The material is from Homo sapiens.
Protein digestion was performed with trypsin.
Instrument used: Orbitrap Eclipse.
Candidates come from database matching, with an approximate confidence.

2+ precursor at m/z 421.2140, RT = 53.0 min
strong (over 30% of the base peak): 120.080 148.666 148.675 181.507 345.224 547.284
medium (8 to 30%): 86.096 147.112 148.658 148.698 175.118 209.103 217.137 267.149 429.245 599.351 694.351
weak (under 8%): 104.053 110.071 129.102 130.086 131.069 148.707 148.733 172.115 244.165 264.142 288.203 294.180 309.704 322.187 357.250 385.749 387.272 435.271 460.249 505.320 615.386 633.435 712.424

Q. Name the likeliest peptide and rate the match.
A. FFSGDLR [very strong, 98%]

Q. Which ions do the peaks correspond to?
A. 86.10 = L/I immonium, 120.08 = F immonium, 175.12 = y1, 267.15 = a2, 288.20 = y2, 460.25 = y4, 547.28 = y5, 694.35 = y6

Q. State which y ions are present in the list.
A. y1, y2, y4, y5 and y6.

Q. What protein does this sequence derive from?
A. Isoform 4 of Forkhead box protein M1 (FOXM1, Q08050-3), residues 436 to 442.

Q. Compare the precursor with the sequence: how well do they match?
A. Against the calculated m/z of 421.2138, the error is +0.5 ppm.

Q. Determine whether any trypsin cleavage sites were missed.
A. There are none.